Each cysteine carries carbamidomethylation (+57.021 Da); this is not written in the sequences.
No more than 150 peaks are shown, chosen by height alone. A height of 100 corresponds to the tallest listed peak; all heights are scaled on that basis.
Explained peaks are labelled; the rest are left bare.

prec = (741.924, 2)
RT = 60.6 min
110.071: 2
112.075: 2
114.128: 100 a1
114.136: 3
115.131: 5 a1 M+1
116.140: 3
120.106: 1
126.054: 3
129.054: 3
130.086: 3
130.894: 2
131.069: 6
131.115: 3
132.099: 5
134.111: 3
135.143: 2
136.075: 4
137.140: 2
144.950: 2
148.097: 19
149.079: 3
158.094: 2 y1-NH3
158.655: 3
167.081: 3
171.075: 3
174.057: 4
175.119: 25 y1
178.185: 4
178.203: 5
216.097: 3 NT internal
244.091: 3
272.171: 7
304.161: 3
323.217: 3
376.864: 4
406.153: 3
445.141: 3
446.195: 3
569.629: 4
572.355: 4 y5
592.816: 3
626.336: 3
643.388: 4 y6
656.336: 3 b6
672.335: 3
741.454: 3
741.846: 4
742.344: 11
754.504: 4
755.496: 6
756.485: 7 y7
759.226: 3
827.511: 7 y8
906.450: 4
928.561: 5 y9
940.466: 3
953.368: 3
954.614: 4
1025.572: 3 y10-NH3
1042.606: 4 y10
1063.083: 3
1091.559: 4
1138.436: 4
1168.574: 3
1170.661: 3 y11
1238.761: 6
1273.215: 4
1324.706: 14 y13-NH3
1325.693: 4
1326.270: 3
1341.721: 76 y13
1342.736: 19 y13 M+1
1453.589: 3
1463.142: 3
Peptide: [+28.0313]-LGNQNTALAVQAVR
How sure: fairly confident, 90%
Alternative assignments: none
PTMs: dimethylation on the N-terminus; Calculated monoisotopic mass: 1481.8314 Da; Cleavages seen: 9 of 13; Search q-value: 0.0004; Neutral mass: 1481.833 Da

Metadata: Taxon: Mus musculus. Sample details: strain: C57BL/6; material: primary cortical neurons (embryonic, 7 days in vitro); medium: neurobasal medium with B27; extract: N-terminal peptide enrichment (TAILS); fraction: fraction 1. Enzyme used for proteolysis: trypsin. The spectra come from LTQ Orbitrap, and fragmentation was by HCD.